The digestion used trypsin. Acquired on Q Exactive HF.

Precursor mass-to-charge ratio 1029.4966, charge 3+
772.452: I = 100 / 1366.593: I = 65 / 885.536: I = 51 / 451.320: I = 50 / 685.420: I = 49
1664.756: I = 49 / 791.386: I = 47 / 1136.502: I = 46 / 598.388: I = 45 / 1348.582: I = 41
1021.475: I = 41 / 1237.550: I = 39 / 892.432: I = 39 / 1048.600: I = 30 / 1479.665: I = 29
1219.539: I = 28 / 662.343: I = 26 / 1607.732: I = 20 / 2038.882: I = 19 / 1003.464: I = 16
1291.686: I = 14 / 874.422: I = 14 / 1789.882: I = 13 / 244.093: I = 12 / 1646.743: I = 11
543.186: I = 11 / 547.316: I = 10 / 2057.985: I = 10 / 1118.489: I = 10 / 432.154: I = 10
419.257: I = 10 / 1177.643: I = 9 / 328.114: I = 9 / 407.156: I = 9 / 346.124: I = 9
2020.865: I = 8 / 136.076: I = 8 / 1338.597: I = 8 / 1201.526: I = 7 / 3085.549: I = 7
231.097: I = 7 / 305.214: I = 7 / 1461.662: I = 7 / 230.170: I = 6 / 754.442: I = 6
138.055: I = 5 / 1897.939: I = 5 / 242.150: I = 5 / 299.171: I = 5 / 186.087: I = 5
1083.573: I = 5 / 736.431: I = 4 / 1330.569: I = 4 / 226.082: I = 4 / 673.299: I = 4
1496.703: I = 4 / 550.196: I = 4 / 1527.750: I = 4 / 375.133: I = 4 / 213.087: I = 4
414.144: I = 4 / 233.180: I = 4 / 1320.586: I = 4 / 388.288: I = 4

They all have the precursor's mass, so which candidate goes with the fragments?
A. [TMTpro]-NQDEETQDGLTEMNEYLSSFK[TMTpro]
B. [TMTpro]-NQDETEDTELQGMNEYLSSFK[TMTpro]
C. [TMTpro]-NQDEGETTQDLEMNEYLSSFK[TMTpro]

Choice B ([TMTpro]-NQDETEDTELQGMNEYLSSFK[TMTpro]).

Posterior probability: 99%
Peaks accounted for:
772.45	y4
1366.59	b9
885.54	y5
451.32	y1
685.42	y3
1664.76	b12
791.39	b4
1136.50	b7
598.39	y2
1348.58	b9-H2O
1021.48	b6
1237.55	b8
892.43	b5
1048.60	y6
1479.67	b10
1219.54	b8-H2O
662.34	b3
1607.73	b11
2038.88	b15
1003.46	b6-H2O
1291.69	y8
874.42	b5-H2O
244.09	internal-QD
1646.74	b12-H2O
547.32	b2
1118.49	b7-H2O
432.15	internal-GMNE
419.26	b1
1177.64	y7
328.11	internal-DET-H2O
407.16	internal-NEY
346.12	internal-DET
2020.87	b15-H2O
136.08	Y immonium
1338.60	a9
231.10	internal-ET
305.21	cleaved tag
1461.66	b10-H2O
754.44	y4-H2O
242.15	internal-LQ
299.17	internal-LQG
186.09	internal-QG
375.13	internal-MNE
213.09	internal-ET-H2O